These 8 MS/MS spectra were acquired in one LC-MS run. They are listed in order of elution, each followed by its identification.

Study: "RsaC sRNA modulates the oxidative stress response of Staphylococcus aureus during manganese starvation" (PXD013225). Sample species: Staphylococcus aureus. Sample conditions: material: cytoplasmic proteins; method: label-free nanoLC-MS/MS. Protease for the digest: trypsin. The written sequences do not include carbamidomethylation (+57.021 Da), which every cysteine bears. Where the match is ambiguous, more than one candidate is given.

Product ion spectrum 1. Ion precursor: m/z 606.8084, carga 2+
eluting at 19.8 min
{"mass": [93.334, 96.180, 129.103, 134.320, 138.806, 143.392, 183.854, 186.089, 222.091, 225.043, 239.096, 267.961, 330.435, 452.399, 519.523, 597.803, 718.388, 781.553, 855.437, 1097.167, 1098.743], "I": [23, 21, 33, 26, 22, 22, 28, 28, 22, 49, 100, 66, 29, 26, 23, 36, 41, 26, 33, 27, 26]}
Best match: GQATHTVQQSR, good, 90%
Modifications: none; Explained intensity: 19%; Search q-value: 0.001; Observed mass: 1211.602 Da
Fragment matches:
186.089 b2+
597.803 prec-H2O++
718.388 y6+
855.437 y7+

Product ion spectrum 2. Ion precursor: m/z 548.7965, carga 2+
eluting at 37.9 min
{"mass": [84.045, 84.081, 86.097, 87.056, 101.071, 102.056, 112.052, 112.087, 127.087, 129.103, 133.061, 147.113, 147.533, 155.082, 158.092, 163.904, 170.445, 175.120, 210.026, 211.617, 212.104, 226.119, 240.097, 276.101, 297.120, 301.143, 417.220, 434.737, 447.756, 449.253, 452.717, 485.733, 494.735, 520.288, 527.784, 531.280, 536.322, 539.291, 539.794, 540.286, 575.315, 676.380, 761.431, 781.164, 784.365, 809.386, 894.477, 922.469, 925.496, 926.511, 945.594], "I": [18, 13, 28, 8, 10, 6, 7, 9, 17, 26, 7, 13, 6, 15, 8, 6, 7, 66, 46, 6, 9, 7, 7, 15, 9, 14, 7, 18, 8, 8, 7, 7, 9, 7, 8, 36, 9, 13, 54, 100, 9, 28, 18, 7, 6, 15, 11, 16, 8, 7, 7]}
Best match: GPGPGRESAIR, firm, 99%
Modifications: none; Explained intensity: 48%; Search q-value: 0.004; Observed mass: 1095.578 Da
Fragment matches:
84.045 immonium E-H2O
86.097 immonium L/I
102.056 immonium E
112.087 immonium R-NH3
127.087 a2+
155.082 b2+
158.092 y1-NH3+
175.120 y1+
212.104 b3+
434.737 y8-NH3++
520.288 y10++
539.794 prec-H2O++
540.286 prec-NH3++
575.315 y5+
809.386 b9+
925.496 y9-NH3+

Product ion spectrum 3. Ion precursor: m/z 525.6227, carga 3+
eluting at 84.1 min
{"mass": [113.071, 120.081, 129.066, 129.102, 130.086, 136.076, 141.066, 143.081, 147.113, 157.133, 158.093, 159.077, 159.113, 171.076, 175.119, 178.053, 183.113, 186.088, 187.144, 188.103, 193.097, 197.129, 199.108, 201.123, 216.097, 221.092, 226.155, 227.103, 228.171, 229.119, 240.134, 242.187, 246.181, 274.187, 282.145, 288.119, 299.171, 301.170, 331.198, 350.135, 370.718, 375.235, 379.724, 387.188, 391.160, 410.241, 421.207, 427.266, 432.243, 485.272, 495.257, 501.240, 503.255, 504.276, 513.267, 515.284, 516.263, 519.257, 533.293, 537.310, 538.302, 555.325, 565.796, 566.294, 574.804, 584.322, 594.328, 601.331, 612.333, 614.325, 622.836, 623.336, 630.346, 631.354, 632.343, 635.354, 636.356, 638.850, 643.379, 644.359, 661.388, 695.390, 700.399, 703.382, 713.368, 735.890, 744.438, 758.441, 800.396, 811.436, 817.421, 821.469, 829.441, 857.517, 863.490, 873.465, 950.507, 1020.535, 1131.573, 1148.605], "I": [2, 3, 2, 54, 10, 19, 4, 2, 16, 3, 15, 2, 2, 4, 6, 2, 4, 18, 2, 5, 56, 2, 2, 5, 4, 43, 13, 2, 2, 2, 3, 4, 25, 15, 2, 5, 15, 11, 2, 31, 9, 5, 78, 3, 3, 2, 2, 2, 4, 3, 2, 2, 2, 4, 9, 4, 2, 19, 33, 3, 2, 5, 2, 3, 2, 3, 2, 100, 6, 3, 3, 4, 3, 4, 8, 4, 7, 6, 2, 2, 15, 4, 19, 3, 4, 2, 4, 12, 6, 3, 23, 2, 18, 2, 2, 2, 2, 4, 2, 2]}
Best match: NAIKQFDPKTGEVK, firm, 99%
Modifications: none; Explained intensity: 48%; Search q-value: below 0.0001; Observed mass: 1573.846 Da
Fragment matches:
120.081 immonium F
129.102 y1-H2O+
130.086 y1-NH3+
147.113 y1+
158.093 a2+
186.088 b2+
228.171 y2-H2O+
246.181 y2+
282.145 b3-NH3+
288.119 internal-TGE
299.171 b3+
331.198 y6++
370.718 y7-H2O++
379.724 y7++
387.188 internal-TGEV
391.160 internal-QFD
410.241 b4-NH3+
427.266 b4+
432.243 y4+
513.267 internal-PKTGE
515.284 y5-H2O+
516.263 y5-NH3+
519.257 internal-KQFD
533.293 y5+
537.310 b5-H2O+
538.302 b5-NH3+
555.325 b5+
565.796 y10-H2O++
566.294 y10-H2O++ isotope
574.804 y10++
612.333 internal-PKTGEV
638.850 y11++
643.379 y6-H2O+
644.359 y6-NH3+
661.388 y6+
695.390 y12++
758.441 y7+
800.396 b7-NH3+
817.421 b7+
873.465 y8+
1020.535 y9+
1131.573 y10-NH3+
1148.605 y10+

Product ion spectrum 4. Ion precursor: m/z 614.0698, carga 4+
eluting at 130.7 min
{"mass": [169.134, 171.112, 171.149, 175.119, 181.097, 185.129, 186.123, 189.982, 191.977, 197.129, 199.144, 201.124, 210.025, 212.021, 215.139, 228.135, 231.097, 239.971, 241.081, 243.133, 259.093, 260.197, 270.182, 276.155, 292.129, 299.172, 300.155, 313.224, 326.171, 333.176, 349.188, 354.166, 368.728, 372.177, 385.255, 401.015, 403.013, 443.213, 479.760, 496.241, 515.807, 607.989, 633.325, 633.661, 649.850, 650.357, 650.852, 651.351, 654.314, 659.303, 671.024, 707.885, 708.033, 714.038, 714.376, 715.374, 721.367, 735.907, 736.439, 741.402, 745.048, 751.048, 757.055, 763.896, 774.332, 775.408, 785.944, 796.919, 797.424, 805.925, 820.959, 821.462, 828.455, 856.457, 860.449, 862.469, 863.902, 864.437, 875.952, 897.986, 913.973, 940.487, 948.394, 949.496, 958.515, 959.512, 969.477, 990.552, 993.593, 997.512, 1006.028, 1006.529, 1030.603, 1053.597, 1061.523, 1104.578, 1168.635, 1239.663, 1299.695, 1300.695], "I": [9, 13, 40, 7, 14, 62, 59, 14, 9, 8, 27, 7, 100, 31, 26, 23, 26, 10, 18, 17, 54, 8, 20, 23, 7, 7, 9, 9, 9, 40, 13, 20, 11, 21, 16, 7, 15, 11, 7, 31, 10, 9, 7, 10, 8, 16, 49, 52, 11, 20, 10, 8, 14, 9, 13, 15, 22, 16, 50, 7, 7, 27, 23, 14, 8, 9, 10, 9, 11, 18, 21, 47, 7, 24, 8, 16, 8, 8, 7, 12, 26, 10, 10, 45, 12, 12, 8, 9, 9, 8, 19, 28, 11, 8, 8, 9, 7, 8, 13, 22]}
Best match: ALEEIADGKIRPVISSDYYGKE, firm, 99%
Modifications: none; Explained intensity: 29%; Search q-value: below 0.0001; Observed mass: 2452.250 Da
Fragment matches:
185.129 b2+
276.155 y2+
300.155 internal-IAD
333.176 y3+
349.188 internal-YGK
354.166 internal-LEE-H2O
372.177 internal-LEE
443.213 b4+
496.241 y4+
633.325 y17+++
633.661 y17+++ isotope
659.303 y5+
671.024 y18+++
714.038 y19+++
714.376 y19+++ isotope
757.055 y20+++
763.896 y13++
774.332 y6+
856.457 y15++
897.986 b17++
913.973 y16++
940.487 y17-H2O++
948.394 y8+
949.496 y17++
997.512 y18-NH3++
1006.028 y18++
1006.529 y18++ isotope

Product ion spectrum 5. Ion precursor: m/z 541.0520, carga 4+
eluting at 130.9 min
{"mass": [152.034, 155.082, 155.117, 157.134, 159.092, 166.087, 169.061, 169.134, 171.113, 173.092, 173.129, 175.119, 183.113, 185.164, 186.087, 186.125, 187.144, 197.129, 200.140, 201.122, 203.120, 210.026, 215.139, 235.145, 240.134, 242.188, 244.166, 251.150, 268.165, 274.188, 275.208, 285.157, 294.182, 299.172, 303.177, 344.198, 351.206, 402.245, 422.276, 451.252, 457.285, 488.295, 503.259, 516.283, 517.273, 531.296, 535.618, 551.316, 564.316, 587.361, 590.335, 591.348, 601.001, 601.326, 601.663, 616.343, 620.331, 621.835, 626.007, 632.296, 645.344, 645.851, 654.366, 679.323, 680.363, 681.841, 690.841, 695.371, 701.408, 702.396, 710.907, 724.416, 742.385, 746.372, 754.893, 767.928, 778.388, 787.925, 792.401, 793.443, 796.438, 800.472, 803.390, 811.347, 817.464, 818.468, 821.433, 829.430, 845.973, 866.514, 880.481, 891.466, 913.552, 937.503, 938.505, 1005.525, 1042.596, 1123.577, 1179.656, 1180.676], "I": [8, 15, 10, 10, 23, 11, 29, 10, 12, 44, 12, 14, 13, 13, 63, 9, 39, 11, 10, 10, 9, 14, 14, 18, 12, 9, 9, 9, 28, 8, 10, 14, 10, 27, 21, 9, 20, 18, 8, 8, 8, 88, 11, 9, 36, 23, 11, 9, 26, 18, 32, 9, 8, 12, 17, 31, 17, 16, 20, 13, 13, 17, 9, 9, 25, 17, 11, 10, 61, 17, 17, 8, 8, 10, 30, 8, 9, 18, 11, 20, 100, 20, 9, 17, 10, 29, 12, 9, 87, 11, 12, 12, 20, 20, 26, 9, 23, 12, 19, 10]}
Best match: ATIGQVGNLQHELVNVGKAGR, firm, 99%
Modifications: none; Explained intensity: 55%; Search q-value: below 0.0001; Observed mass: 2160.179 Da
Fragment matches:
155.082 b2-H2O+
171.113 internal-IG
173.092 b2+
175.119 y1+
186.087 internal-GQ
186.125 internal-GK
187.144 internal-TI-CO
197.129 internal-TI-H2O
200.140 internal-KA
215.139 internal-TI
268.165 b3-H2O+
285.157 internal-GQV
294.182 y6++
299.172 internal-IGQ
303.177 y3+
351.206 y7++
457.285 y9++
488.295 y5+
531.296 y15+++
564.316 y16+++
587.361 y6+
590.335 y11++
620.331 b18+++
626.007 y18+++
645.851 y12-NH3++
654.366 y12++
701.408 y7+
702.396 y13-NH3++
710.907 y13++
767.928 y14++
787.925 b15++
796.438 y15++
800.472 y8+
845.973 y16++
913.552 y9+
938.505 y18++
1042.596 y10+
1179.656 y11+

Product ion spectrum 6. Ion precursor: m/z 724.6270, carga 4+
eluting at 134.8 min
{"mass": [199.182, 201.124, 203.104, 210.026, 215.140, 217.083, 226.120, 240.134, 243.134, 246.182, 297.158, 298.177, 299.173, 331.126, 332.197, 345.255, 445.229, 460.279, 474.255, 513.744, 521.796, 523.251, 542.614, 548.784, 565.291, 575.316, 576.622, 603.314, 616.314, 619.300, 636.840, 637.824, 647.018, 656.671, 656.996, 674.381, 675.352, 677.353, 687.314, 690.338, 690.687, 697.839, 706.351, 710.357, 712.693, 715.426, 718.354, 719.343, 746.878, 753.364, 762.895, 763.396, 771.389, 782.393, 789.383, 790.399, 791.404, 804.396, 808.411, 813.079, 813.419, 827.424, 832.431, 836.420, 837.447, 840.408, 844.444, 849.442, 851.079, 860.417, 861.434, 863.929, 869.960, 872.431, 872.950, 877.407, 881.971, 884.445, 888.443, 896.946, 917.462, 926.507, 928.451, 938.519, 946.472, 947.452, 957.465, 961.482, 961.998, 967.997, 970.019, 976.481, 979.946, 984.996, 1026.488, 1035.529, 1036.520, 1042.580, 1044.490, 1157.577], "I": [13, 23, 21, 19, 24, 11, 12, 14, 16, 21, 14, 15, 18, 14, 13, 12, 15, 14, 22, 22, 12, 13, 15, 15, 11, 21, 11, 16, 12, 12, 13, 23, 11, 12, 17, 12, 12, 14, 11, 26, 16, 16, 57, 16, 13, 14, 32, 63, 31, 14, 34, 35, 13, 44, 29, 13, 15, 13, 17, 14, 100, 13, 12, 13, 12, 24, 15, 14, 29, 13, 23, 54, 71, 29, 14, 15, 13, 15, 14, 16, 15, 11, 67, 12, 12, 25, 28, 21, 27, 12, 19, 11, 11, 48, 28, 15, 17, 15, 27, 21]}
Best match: IGDKVEEGESLLTIHSNRQDVDDVVK, good, 90%
Modifications: none; Explained intensity: 31%; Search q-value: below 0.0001; Observed mass: 2894.479 Da
Fragment matches:
246.182 y2+
345.255 y3+
460.279 y4+
513.744 b10-H2O++
542.614 y14+++
637.824 y11++
647.018 y17+++
674.381 y6+
677.353 b13-H2O++
697.839 y12-NH3++
706.351 y12++
762.895 y13++
763.396 y13++ isotope
771.389 b7+
813.419 y14++
851.079 b23+++
869.960 y15++
917.462 y8+
926.507 y16++
957.465 b9+
970.019 y17++
1026.488 b10-H2O+
1044.490 b10+
1157.577 b11+

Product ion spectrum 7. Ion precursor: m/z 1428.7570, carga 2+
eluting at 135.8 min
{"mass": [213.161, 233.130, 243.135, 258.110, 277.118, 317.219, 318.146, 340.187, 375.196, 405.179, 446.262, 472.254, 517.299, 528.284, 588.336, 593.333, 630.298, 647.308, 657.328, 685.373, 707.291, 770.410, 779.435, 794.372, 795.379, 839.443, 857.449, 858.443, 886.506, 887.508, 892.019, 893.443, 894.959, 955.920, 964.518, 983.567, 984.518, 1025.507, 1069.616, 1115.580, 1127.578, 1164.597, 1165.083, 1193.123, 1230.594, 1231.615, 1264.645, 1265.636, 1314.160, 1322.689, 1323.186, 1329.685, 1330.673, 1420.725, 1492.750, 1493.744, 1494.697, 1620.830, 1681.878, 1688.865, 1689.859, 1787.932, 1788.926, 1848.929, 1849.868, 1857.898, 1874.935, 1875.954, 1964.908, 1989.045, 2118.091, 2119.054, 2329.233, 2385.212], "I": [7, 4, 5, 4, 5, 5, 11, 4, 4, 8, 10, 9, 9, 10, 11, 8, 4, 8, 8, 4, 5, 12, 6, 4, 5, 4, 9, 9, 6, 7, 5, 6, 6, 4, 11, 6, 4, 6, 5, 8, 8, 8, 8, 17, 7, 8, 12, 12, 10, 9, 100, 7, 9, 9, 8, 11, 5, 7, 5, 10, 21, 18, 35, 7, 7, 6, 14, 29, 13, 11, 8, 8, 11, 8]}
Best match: IVPYGPIEISPAAQGVHYGQSVFEGLK, good, 90%
Modifications: none; Explained intensity: 35%; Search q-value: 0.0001; Observed mass: 2855.499 Da
Fragment matches:
213.161 b2+
317.219 y3+
318.146 internal-PYG
340.187 internal-PIE
446.262 y4+
528.284 internal-PYGPI
593.333 y5+
657.328 internal-PYGPIE
779.435 y7+
964.518 y9+
1069.616 b10+
1115.580 y21++
1127.578 y10+
1264.645 y11+
1265.636 y24-NH3++
1314.160 y25-NH3++
1322.689 y25++
1420.725 y13+
1787.932 y17+
1788.926 y17+ isotope
1857.898 y18-NH3+
1874.935 y18+
1875.954 b18-NH3+

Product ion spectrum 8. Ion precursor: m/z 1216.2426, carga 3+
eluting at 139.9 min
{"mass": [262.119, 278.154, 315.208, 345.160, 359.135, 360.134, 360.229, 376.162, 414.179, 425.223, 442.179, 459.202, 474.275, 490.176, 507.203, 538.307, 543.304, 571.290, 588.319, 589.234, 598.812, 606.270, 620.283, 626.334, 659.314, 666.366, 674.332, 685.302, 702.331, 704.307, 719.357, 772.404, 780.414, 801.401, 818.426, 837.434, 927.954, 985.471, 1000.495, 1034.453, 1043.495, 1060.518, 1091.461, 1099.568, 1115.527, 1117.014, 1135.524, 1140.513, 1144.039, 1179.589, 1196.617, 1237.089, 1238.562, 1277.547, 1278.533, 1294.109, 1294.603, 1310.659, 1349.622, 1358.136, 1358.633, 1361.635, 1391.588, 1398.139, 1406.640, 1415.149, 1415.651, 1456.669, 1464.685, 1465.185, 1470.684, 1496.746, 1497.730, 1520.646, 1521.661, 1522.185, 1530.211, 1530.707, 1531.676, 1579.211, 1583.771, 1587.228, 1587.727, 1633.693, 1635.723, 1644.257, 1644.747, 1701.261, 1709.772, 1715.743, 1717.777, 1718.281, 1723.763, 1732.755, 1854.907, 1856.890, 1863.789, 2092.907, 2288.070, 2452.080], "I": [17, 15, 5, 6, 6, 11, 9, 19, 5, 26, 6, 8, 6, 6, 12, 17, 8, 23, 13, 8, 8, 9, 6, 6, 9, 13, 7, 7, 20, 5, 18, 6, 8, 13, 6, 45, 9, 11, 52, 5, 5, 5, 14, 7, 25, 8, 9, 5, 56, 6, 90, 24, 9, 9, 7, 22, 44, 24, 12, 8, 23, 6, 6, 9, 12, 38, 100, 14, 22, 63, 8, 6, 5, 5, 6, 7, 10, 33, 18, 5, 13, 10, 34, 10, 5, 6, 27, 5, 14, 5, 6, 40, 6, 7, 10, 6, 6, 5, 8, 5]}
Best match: VIFNNMVNQNWGPYDRDSWNPVYGNQLFMK, firm, 99%
Modifications: none; Explained intensity: 74%; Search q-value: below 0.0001; Observed mass: 3645.706 Da
Fragment matches:
262.119 internal-FN
278.154 y2+
345.160 internal-NMV
360.134 internal-NNM
360.229 b3+
376.162 internal-FNN
425.223 y3+
459.202 internal-NNMV
474.275 b4+
507.203 internal-FNNM
538.307 y4+
571.290 b5-NH3+
588.319 b5+
598.812 y10++
659.314 internal-PVYGNQ
666.366 y5+
702.331 b6-NH3+
719.357 b6+
780.414 y6+
801.401 b7-NH3+
818.426 b7+
837.434 y7+
927.954 y15++
985.471 y16++
1000.495 y8+
1043.495 b9-NH3+
1099.568 y9+
1115.527 y18++
1135.524 y19-NH3++
1144.039 y19++
1179.589 y10-NH3+
1196.617 y10+
1237.089 y20++
1294.109 y21++
1294.603 y21++ isotope
1310.659 y11+
1349.622 y22-NH3++
1358.136 y22++
1358.633 y22++ isotope
1406.640 y23-NH3++
1415.149 y23++
1415.651 y23++ isotope
1464.685 y24++
1465.185 y24++ isotope
1496.746 y12+
1530.211 y25++
1530.707 y25++ isotope
1583.771 y13+
1587.228 y26++
1587.727 y26++ isotope
1635.723 y27-NH3++
1644.257 y27++
1717.777 y28++
1854.907 y15+